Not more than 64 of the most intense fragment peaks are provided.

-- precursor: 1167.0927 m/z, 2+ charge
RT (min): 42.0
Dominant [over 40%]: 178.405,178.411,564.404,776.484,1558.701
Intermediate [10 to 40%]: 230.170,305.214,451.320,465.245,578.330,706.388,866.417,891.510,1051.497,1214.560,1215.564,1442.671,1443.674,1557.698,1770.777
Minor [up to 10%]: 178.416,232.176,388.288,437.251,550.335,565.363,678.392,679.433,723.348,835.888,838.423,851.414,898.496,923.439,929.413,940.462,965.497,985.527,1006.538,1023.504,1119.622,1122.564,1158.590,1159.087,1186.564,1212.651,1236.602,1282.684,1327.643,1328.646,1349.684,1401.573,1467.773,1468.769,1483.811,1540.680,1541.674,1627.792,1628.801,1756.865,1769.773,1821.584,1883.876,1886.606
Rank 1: [TMTpro]-C[Carbamidomethyl]IQC[Carbamidomethyl]GQYLDDPDLK[TMTpro] 99%
Formula: C88[13C]14H163N21[15N]4O32S2; Monoisotopic mass: 2332.1688 Da; Bonds covered: 13 of 13; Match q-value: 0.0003; Protein: DNA (cytosine-5)-methyltransferase 1 (DNMT1, P26358); Taxon: Homo sapiens; Order not shown by the fragments: none
Annotated peaks: 305.214 whole tag | 437.251 a1 | 451.320 y1 | 465.245 b1 | 550.335 a2 | 564.404 y2 | 578.330 b2 | 678.392 a3 | 679.433 y3 | 706.388 b3 | 776.484 y4 | 838.423 a4 | 866.417 b4 | 891.510 y5 | 923.439 b5 | 1006.538 y6 | 1023.504 a6 | 1051.497 b6 | 1119.622 y7 | 1186.564 a7 | 1214.560 b7 | 1215.564 b7 isotope | 1282.684 y8 | 1327.643 b8 | 1328.646 b8 isotope | 1442.671 b9 | 1467.773 y10 | 1468.769 y10 isotope | 1540.680 b10-NH3 | 1541.674 b10-NH3 isotope | 1557.698 b10 | 1627.792 y11 | 1628.801 y11 isotope | 1769.773 b12

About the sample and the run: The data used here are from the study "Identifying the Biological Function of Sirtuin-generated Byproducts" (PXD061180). Species of origin: Homo sapiens. The protease here was trypsin. The fragmentation method was HCD, and the measurements were made on Orbitrap Fusion Lumos.